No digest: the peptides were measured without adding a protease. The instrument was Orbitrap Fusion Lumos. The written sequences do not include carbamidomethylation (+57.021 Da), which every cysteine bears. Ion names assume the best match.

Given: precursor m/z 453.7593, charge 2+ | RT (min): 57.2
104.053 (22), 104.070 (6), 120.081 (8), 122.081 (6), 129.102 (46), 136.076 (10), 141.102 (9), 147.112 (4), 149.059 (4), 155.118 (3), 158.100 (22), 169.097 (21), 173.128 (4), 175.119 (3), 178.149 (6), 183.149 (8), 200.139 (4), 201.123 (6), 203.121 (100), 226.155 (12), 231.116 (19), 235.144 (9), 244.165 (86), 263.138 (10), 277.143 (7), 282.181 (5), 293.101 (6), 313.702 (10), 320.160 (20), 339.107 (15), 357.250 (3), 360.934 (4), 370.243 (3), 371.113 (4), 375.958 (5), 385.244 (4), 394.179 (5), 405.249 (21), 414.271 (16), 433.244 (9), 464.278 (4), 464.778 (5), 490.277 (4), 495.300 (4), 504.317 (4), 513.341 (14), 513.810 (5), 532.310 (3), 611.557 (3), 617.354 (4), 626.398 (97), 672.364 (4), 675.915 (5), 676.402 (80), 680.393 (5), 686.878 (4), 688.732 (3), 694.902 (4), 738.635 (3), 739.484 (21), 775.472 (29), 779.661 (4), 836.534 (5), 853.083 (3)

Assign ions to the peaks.
147.112 y1, 244.165 y2, 357.250 y3, 414.271 y4, 513.341 y5, 676.402 y6, 775.472 y7, 231.116 b2, 394.179 b3, 129.102 y1-18, 226.155 y2-18, 203.121 a2, 235.144 VY-28 internal, 263.138 VY internal, 320.160 YVG internal, 433.244 YVGI internal, 104.053 imm. M, 136.076 imm. Y

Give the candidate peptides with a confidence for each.
1) MVYVGIPK: 99%

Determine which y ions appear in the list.
y1, y2, y3, y4, y5, y6 and y7.